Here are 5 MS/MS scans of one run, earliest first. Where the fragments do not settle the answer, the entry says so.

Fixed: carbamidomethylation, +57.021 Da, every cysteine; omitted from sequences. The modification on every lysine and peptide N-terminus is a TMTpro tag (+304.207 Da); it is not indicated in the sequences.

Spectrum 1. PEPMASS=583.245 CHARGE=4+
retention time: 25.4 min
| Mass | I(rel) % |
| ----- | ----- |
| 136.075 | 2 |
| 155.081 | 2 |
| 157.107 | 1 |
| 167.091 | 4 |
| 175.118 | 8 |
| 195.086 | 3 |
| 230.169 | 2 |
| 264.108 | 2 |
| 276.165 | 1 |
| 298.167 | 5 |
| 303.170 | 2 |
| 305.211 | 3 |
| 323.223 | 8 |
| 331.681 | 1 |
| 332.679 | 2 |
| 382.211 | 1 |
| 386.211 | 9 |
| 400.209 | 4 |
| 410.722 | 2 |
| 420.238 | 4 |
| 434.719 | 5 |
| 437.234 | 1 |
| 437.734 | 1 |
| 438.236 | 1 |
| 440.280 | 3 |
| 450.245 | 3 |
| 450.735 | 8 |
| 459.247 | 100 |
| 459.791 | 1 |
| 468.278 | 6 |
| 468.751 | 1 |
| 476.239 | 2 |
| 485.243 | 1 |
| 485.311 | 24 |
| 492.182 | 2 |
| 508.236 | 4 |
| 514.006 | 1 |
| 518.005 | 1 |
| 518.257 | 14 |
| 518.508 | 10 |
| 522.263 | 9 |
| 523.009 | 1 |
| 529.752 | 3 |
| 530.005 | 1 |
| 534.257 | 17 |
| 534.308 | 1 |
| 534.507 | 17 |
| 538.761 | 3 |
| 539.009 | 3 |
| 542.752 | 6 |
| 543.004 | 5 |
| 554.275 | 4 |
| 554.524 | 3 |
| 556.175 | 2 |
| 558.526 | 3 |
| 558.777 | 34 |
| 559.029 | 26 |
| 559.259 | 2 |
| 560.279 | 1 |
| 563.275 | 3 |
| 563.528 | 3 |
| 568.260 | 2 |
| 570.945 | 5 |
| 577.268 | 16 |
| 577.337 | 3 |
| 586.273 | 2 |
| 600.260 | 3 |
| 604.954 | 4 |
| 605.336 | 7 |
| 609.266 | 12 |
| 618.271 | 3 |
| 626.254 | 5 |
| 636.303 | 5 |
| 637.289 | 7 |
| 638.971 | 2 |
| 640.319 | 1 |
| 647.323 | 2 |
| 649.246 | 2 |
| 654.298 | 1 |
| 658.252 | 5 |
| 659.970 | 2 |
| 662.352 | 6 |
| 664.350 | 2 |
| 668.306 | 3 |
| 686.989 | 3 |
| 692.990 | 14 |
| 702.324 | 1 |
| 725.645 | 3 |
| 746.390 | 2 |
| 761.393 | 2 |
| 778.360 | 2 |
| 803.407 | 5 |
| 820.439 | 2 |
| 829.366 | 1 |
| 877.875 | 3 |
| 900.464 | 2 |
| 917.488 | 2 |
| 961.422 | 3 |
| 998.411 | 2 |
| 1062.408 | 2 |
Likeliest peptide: YHGHSM[Oxidation]S[Phospho]DPGVS[Phospho]YRTR
P(correct): 0.60
Alternatives: YHGHS[Phospho]M[Oxidation]SDPGVS[Phospho]YRTR (confidence 0.40)
Peaks accounted for (top candidate): y1 = 175.118, y2 = 276.165, y4(2+) = 298.167, y8(2+) = 508.236, y10(2+) = 649.246, b1 = 468.278, b2 = 605.336, b2(2+) = 303.170, b3 = 662.352, b3(2+) = 331.681, b4(2+) = 400.209, b8(2+) = 658.252, y1-18 = 157.107, y5-98 = 664.350, y5-98(2+) = 332.679, y6-98(2+) = 382.211, y7-98 = 820.439, y7-98(2+) = 410.722, y8-98 = 917.488, y8-98(2+) = 459.247, y10-98(2+) = 600.260, b5-18(2+) = 434.719, b8-98(2+) = 609.266, a1 = 440.280, a2 = 577.337, immonium Y = 136.075, intact tag = 305.211

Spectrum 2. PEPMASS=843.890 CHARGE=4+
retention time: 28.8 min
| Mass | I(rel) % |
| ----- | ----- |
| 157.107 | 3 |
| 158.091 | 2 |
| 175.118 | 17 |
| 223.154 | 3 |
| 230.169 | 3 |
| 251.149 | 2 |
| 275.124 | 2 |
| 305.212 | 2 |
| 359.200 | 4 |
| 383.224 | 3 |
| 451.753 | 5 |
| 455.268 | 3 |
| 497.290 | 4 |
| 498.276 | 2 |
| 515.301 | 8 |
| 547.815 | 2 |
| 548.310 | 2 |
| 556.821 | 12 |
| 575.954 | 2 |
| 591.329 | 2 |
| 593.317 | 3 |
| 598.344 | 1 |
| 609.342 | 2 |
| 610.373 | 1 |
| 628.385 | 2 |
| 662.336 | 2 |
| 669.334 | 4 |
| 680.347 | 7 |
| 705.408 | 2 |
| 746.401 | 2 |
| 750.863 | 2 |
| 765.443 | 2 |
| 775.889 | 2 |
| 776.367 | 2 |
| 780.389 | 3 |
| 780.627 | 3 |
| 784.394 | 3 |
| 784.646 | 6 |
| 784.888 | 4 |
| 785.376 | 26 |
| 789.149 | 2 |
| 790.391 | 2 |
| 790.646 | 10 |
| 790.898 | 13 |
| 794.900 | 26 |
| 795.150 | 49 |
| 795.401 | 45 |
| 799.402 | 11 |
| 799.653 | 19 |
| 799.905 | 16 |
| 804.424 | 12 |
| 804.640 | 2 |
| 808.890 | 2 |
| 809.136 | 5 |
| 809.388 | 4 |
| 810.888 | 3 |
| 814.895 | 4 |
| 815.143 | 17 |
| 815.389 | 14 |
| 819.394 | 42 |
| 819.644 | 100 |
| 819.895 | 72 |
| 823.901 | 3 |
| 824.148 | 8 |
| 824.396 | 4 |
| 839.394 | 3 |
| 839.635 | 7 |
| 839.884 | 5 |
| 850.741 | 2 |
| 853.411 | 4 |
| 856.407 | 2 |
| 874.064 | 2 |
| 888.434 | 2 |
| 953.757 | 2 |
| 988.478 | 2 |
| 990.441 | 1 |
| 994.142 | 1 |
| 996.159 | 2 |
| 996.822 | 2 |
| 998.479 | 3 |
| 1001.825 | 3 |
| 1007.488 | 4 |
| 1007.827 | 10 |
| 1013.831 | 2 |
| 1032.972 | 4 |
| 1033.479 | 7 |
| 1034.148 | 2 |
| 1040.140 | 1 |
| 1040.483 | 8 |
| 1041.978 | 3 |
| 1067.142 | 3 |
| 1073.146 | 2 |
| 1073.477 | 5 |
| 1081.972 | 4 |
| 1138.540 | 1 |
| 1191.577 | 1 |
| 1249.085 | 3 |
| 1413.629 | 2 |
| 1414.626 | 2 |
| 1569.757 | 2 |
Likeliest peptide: SGSGSVGNGSSRYS[Phospho]PSQNS[Phospho]PIHHIPSRR
P(correct): 0.95
Formula: C127[13C]7H217N45[15N]2O51P2
Theoretical neutral mass: 3371.5482 Da
Intensity explained: 48%
Backbone bonds with an ion: 12 of 27
Peaks accounted for: y1 = 175.118, y4 = 515.301, y5 = 628.385, y6 = 765.443, y6(2+) = 383.224, y7(2+) = 451.753, y9(2+) = 556.821, y14(2+) = 853.411, b4 = 593.317, b5 = 680.347, b12(2+) = 669.334, b13(2+) = 750.863, b17(2+) = 990.441, y1-18 = 157.107, y1-17 = 158.091, y4-18 = 497.290, y4-17 = 498.276, y5-18 = 610.373, y9-18(2+) = 547.815, y9-17(2+) = 548.310, y10-98(2+) = 591.329, y14-98(2+) = 804.424, b5-18 = 662.336, b14-98 = 1569.757, b14-98(2+) = 785.376, b19-98(2+) = 1081.972, p-98(4+) = 819.394, p-17(4+) = 839.635, internal PIHHI = 598.344, intact tag = 305.212, p-98(4+) 13C = 819.644, p-98(4+) 13C2 = 819.895, p-17(4+) 13C = 839.884

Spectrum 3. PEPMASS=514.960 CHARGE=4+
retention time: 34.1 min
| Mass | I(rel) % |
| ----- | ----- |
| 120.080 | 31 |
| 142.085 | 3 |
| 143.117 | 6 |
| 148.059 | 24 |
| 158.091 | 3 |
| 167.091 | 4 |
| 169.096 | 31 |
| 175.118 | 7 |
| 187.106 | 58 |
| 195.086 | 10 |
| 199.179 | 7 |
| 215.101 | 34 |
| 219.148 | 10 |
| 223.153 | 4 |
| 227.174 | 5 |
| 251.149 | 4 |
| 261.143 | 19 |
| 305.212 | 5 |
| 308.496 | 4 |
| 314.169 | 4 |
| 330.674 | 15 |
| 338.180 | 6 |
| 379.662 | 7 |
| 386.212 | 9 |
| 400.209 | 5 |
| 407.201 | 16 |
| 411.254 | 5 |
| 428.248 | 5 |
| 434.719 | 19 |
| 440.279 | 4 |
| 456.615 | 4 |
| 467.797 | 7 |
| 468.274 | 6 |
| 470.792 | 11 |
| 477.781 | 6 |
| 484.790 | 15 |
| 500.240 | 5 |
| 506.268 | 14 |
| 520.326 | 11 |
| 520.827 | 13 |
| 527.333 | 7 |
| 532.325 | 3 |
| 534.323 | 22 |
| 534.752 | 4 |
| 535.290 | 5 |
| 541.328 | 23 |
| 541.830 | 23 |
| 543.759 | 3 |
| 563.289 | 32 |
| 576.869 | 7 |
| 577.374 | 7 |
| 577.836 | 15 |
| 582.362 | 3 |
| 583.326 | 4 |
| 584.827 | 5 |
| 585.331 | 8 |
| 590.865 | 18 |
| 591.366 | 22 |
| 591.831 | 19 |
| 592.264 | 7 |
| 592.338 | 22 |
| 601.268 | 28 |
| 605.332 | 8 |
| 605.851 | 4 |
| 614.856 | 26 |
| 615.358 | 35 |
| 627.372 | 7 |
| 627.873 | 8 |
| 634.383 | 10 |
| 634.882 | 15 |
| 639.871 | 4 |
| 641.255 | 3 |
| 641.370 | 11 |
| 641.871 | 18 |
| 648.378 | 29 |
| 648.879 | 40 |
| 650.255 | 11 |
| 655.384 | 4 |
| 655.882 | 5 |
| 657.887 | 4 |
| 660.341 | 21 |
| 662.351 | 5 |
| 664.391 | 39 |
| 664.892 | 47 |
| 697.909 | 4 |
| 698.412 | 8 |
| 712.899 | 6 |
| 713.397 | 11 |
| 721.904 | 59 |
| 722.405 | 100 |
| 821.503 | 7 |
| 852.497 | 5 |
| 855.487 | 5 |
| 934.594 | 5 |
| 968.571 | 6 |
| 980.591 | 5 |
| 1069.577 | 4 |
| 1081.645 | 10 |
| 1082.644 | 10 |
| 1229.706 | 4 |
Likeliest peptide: YHGHS[Phospho]MSDPGVS[Phospho]YR
P(correct): 0.99
Formula: C76[13C]7H124N22[15N]2O31P2S
Theoretical neutral mass: 2055.8236 Da
Intensity explained: 17%
Backbone bonds with an ion: 7 of 13
Peaks accounted for: y1 = 175.118, y2 = 338.180, y6(2+) = 379.662, b1 = 468.274, b2 = 605.332, b3 = 662.351, b4(2+) = 400.209, b8(2+) = 650.255, y1-17 = 158.091, y3-98 = 407.201, y4-98 = 506.268, y5-98 = 563.289, y6-98 = 660.341, y6-98(2+) = 330.674, b5-98(2+) = 434.719, b6-98(2+) = 500.240, b7-98(2+) = 543.759, b8-98(2+) = 601.268, b8-18(2+) = 641.255, a1 = 440.279, intact tag = 305.212

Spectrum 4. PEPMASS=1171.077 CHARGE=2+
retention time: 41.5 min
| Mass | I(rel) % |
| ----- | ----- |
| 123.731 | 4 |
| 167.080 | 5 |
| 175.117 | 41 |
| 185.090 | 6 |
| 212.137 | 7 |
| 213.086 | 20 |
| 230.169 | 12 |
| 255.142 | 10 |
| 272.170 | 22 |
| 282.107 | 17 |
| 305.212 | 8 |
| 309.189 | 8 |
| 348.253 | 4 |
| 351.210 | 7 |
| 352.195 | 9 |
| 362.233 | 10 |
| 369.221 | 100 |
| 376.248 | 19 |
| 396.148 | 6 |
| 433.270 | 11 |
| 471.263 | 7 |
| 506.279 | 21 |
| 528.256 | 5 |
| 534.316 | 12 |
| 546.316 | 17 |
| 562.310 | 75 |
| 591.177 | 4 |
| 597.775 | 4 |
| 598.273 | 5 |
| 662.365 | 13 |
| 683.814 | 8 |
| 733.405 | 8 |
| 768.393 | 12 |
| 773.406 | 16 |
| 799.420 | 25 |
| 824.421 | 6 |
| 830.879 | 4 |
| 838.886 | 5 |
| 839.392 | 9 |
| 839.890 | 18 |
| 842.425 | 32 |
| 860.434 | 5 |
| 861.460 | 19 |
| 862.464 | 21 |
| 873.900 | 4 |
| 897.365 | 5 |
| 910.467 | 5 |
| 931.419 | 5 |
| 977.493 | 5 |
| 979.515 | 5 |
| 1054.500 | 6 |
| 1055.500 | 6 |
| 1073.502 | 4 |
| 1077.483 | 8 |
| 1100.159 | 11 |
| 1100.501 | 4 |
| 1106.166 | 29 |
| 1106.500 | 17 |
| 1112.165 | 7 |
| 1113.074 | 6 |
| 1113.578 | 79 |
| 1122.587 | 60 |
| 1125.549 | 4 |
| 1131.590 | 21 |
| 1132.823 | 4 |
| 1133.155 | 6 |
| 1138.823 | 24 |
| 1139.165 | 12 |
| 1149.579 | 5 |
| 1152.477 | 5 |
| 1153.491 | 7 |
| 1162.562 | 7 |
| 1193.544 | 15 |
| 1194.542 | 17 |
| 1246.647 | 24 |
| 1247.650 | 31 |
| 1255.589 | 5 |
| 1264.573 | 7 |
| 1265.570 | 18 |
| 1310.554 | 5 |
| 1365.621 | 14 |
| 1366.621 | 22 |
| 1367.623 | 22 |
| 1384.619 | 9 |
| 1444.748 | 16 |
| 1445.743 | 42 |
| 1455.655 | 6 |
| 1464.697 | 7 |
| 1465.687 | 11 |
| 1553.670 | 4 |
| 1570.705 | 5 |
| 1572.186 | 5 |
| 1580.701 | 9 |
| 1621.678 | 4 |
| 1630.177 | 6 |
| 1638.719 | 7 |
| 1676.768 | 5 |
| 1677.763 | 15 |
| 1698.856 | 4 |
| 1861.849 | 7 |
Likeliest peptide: GPSPSS[Phospho]PTPPAAAAPAEQAPR
P(correct): 0.70
Alternatives: GPSPS[Phospho]SPTPPAAAAPAEQAPR (confidence 0.30)
Peaks accounted for (top candidate): y1 = 175.117, y2 = 272.170, y4 = 471.263, y7 = 768.393, y9 = 910.467, y13 = 1246.647, y15 = 1444.748, b1 = 362.233, b3 = 546.316, y2-17 = 255.142, y12-18 = 1131.590, b6-98 = 799.420, b8-18 = 1077.483, p-17(2+) = 1162.562, intact tag = 305.212, y13 13C = 1247.650

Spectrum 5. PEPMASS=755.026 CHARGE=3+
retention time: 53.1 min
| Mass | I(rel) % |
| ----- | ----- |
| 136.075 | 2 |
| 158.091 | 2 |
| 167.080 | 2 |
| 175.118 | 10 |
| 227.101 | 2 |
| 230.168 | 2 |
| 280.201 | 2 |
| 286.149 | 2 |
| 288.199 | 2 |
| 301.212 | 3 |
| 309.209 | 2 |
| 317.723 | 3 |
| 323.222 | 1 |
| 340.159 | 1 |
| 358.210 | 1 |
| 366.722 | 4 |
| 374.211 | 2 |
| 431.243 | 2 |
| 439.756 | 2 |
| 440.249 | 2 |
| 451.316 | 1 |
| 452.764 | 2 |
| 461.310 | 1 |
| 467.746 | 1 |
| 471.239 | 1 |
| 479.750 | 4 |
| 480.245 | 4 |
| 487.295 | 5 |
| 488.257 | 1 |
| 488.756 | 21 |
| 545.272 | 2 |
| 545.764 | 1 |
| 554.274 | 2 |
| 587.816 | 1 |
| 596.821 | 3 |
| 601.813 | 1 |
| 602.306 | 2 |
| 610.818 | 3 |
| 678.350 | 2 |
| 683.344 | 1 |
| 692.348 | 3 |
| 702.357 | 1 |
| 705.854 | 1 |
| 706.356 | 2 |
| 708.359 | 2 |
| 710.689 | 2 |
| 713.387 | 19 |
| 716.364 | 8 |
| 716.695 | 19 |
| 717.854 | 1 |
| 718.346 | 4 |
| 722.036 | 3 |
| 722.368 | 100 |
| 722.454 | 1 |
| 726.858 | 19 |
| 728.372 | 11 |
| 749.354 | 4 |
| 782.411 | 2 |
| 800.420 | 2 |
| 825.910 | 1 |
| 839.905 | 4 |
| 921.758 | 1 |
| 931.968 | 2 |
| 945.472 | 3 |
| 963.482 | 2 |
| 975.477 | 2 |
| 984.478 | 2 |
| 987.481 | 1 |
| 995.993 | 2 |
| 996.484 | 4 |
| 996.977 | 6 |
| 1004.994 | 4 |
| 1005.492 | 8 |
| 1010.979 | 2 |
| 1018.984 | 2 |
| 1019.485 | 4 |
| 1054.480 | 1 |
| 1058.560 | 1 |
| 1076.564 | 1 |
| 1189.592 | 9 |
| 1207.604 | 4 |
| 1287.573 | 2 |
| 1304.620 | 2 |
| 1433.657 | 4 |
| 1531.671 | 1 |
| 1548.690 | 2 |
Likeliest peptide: RRDEDMLYS[Phospho]PELAQR
P(correct): 0.99
Formula: C86[13C]7H153N26[15N]2O33PS
Theoretical neutral mass: 2262.0789 Da
Intensity explained: 65%
Backbone bonds with an ion: 12 of 14
Peaks accounted for: y1 = 175.118, y3 = 374.211, y4 = 487.295, y6 = 713.387, y10 = 1287.573, b1 = 461.310, b2(2+) = 309.209, b3(2+) = 366.722, b4(2+) = 431.243, b5(2+) = 488.756, b6(2+) = 554.274, b7(2+) = 610.818, b8(2+) = 692.348, y1-17 = 158.091, y2-17 = 286.149, y7-98 = 782.411, y8-98 = 945.472, y9-98 = 1058.560, y10-98 = 1189.592, y11-98 = 1304.620, y12-98 = 1433.657, y13-98 = 1548.690, b3-17(2+) = 358.210, b5-18(2+) = 479.750, b5-17(2+) = 480.245, b6-18(2+) = 545.272, b6-17(2+) = 545.764, b7-18(2+) = 601.813, b7-17(2+) = 602.306, b8-18(2+) = 683.344, b9-98(2+) = 726.858, b11-98(2+) = 839.905, b13-98(2+) = 931.968, b14-98(2+) = 995.993, p-98(3+) = 722.368, p-17(3+) = 749.354, internal PE = 227.101, immonium Y = 136.075

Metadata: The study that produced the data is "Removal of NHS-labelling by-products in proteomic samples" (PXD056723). Species listed for the study: Homo sapiens and Bos taurus. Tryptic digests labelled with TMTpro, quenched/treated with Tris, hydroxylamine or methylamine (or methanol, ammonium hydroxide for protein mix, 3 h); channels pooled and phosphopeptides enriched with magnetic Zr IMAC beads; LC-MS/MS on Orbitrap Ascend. The sample: strain: Expi293; material: cell line tryptic peptides; treatment: pooled quench conditions; extract: phosphopeptide enriched (Zr IMAC); pooled channels: Tris, hydroxylamine, methylamine quench. The proteins had been digested by trypsin. Instrument and fragmentation method: Orbitrap Ascend, HCD.